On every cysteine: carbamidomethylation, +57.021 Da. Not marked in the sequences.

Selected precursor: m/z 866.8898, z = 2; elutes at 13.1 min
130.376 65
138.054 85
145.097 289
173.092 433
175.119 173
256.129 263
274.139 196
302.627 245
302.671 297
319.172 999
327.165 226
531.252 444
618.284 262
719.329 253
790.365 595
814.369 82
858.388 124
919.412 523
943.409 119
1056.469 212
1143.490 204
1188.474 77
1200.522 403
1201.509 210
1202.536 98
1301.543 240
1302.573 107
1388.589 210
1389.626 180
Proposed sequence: TATASTGSHEATSPDGSR, very strong
Modifications: none; Elemental formula: C67H109N23O31; Calculated monoisotopic mass: 1731.7660 Da; Precursor mass error: -0.5 ppm; Intensity explained: 79%; Bond coverage: 13 of 17; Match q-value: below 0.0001; Source protein: CLIP associating protein 1 (EmuJ_000910700, A0A068YGV2); Neutral mass: 1731.765 Da; Order not shown by the fragments: T1-A2, S5-T6, P14-D15, G16-S17
Labelled peaks: y3 (319.172) | y8 (790.365) | y9 (919.412) | y5 (531.252) | b2 (173.092) | y12 (1200.522) | a2 (145.097) | b3-H2O (256.129) | y6 (618.284) | y7 (719.329) | b4-H2O (327.165) | y10 (1056.469) | y14 (1388.589) | y11 (1143.490) | b3 (274.139) | y1 (175.119) | b10 (943.409) | b13 (1202.536) | b9 (814.369)

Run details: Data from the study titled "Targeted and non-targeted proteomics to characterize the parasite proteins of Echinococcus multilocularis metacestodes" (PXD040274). Organism(s): Echinococcus multilocularis. Sample conditions: material: metacestode vesicle tissue; method: nanoLC C18, Q Exactive, data-dependent label-free. For digestion, trypsin was used. Dissociation method: HCD.